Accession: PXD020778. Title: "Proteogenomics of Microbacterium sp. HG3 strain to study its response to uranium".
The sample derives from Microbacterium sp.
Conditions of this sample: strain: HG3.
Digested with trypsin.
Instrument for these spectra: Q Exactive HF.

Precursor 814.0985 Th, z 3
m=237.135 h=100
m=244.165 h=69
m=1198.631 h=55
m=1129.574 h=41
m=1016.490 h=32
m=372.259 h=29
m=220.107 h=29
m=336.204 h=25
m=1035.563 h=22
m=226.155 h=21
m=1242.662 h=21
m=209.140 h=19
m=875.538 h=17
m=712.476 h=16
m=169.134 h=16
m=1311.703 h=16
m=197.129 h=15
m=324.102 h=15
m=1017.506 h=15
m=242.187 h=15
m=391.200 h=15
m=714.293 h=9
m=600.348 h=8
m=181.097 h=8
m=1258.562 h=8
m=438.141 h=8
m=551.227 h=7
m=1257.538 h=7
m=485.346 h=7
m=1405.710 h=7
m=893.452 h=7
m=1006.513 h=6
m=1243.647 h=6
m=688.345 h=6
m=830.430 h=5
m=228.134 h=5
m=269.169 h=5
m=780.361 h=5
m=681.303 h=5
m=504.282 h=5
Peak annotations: 209.140 = a2 | 226.155 = y2-18 | 228.134 = int(NI) | 237.135 = b2 | 242.187 = int(LK) | 244.165 = y2 | 324.102 = int(YC[+57.0215]) | 336.204 = b3 | 372.259 = y3 | 391.200 = int(YNI) | 438.141 = int(C[+57.0215]YN) | 485.346 = y4 | 504.282 = int(YNIL) | 551.227 = int(C[+57.0215]YNI) | 688.345 = b7 | 712.476 = y6 | 830.430 = b9 | 875.538 = y7 | 1016.490 = b11 | 1035.563 = y8 | 1129.574 = b12 | 1198.631 = y9 | 1242.662 = b13 | 1311.703 = y10 | 1405.710 = b14
Best match: VHVSGHAAAGELIYC[+57.0215]YNILKPK
Confidence: 75%
Alternatives: VHVSGHAAAGELLYC[+57.0215]YNILKPK [25%]
Measured neutral mass: 2439.274 Da